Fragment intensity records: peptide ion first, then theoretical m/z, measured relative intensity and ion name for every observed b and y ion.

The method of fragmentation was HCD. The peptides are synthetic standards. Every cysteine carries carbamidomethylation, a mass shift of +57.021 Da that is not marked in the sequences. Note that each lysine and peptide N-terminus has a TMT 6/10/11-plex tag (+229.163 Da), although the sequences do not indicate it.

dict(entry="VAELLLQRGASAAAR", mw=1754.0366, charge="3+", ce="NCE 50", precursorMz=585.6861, peak_mz=[529.318,175.119,642.402,400.276,329.239,603.321,755.486,246.156,475.262,317.193,388.230,868.570,546.299,684.414,500.786,605.379,613.870,640.898,713.910,996.629,576.869], rel_int=[100,64,51,30,29,24,23,8,8,5,5,5,4,3,2,2,2,2,2,2,1], ion=["b3","y1","b4","b2","b1","y7","b5","y2","y5","y3","y4","b6","y6","b11^2","y10^2","b9^2","y12^2","b10^2","y14^2","b7","b8^2"])

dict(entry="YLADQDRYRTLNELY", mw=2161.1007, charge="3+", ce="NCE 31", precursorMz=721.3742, peak_mz=[735.870,692.382,614.328,182.081,393.234,935.467,295.165,506.318,546.288,577.355,885.444,934.479,828.902,1071.547,793.384,820.440,908.484,651.335,671.841,756.394,869.957], rel_int=[100,75,74,20,14,12,10,10,8,8,5,4,3,3,2,2,2,1,1,1,1], ion=["y11^2","b4","y9^2","y1","b1","b6","y2","b2","b7^2","b3","y14^2","b13^2","y13^2","y8","y12^2","b5","y7","y5","y10^2","b10^2","b12^2"])

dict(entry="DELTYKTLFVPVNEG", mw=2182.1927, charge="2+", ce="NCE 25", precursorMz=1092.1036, peak_mz=[834.984,515.246,785.450,933.045,1054.588,1668.961,614.314,990.066,319.125,711.916,1569.893], rel_int=[100,57,24,19,19,19,10,10,5,5,5], ion=["b10^2","y5","b9^2","b12^2","b14^2","b10","y6","b13^2","y3","b8^2","b9"])

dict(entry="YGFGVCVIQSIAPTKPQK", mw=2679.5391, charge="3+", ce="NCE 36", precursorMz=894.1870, peak_mz=[1156.745,601.387,578.876,1012.512,376.276,913.444,753.413,1227.782,1125.596,614.395,654.345,1253.655,1040.587,597.323,958.645,1427.899,393.234,1524.808,479.826,450.255,778.482,835.024,1042.619,1555.957,714.453,504.334,530.350,1059.693,1153.143], rel_int=[100,95,82,82,65,63,50,49,47,35,25,22,16,12,12,12,11,11,10,9,9,8,8,8,7,6,6,6,5], ion=["y6","y3","y6^2","b7","y1","b6","b5","y7","b8","y7^2","b4","b9","b15^2","b3","y4","y9","b1","b12","y4^2","b2","y10^2","y11^2","y15^2","y10","y9^2","y2","y5^2","y5","b17^2"])

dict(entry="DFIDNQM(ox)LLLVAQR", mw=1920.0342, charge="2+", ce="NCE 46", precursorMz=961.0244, peak_mz=[345.197,175.119,492.266,720.377,605.350,834.419,962.478,374.215,586.367,303.178,473.283,699.451,812.535,1109.513], rel_int=[100,51,50,50,30,19,14,11,10,7,7,5,5,1], ion=["b1","y1","b2","b4","b3","b5","b6","y3","y5","y2","y4","y6","y7","b7"])

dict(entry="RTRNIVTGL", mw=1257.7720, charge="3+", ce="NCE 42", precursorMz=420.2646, peak_mz=[379.235,132.102,189.123,435.777,244.163,322.214,485.311,535.835,386.271,193.639,290.171,487.319,564.346,757.463,870.547], rel_int=[100,87,45,42,36,20,11,6,5,3,3,3,3,3,3], ion=["b4^2","y1","y2","b5^2","b2^2","b3^2","b6^2","b7^2","b1","b1^2","y3","b2","b8^2","b4","b5"])

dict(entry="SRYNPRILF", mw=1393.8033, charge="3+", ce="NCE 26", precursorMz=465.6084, peak_mz=[166.086,645.408,375.708,279.170,237.155,502.285,922.515,323.208,759.451], rel_int=[100,68,43,36,29,18,18,11,11], ion=["y1","y5","b4^2","y2","b2^2","b6^2","y7","y5^2","y6"])

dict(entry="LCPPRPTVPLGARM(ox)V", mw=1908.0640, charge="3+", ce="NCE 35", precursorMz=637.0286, peak_mz=[427.249,503.285,575.834,709.413,744.932,680.902,343.254,759.418,1056.587,526.300,265.122,703.900,783.916,858.487,380.213,624.360,662.365,822.982], rel_int=[100,73,46,42,38,31,27,27,15,12,8,8,8,8,4,4,4,4], ion=["b5^2","b2","b8^2","b11^2","b12^2","b10^2","b1","y7","y10","b7^2","y2","y13^2","y14^2","y8","y7^2","b9^2","y6","b13^2"])

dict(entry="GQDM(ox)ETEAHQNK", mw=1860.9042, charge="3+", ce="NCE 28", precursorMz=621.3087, peak_mz=[618.377,378.222,490.319,413.740,622.774,686.804,1107.483,530.277,755.436,376.276,528.785,666.824,1036.445,806.355,743.825,826.473,309.692,677.313,907.403], rel_int=[100,73,69,50,46,35,35,27,23,19,19,19,19,12,8,8,4,4,4], ion=["y3","y4^2","y2","y5^2","b9^2","b10^2","b8","b3","y4","y1","y7^2","y9^2","b7","b5","b11^2","y5","y3^2","b4","b6"])

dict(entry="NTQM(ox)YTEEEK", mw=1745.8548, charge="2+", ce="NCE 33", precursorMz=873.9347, peak_mz=[376.276,344.213,573.319,445.261,505.318,634.361,763.404,864.451,1027.515,720.355], rel_int=[100,75,62,50,50,50,38,38,25,12], ion=["y1","b1","b3","b2","y2","y3","y4","y5","y6","b4"])

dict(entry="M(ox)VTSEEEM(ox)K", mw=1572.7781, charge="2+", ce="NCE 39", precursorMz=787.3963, peak_mz=[376.276,377.206,997.471,476.274,523.311,577.322,652.354,781.396,793.396,922.439,1098.519,1051.482,910.439,1197.587,664.354], rel_int=[100,97,36,32,28,18,18,16,16,16,15,12,11,11,10], ion=["y1","b1","y6","b2","y2","b3","y3","y4","b5","b6","y7","b7","y5","y8","b4"])

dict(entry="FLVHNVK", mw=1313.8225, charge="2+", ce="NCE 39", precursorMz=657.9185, peak_mz=[589.387,490.323,376.276,726.446,377.239,475.344,825.514,840.493,938.598,363.729,939.561,420.750,469.803], rel_int=[100,79,74,68,67,28,19,18,12,11,10,3,2], ion=["y3","b2","y1","y4","b1","y2","y5","b5","y6","b4^2","b6","b5^2","y6^2"])

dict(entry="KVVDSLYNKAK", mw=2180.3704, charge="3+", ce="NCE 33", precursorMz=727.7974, peak_mz=[641.400,900.592,450.800,376.276,447.313,459.810,587.428,868.040,541.342,550.858,797.982,903.558,494.316,632.389,402.789,1081.677,1281.793,698.914,748.448,918.614,689.411,1100.708,393.286,686.497,804.571,343.752,597.884,1263.771], rel_int=[100,49,33,31,25,22,20,20,16,16,16,16,14,14,12,12,12,10,10,10,8,8,6,6,6,4,4,4], ion=["y7^2","b4","b4^2","y1","y2","y4^2","b1","b9^2","y5^2","b6^2","y10^2","b10^2","b5^2","b7^2","y3^2","y5","y7","y8^2","y9^2","y4","b8^2","b6","b3^2","b2","y3","b2^2","y6^2","b7"])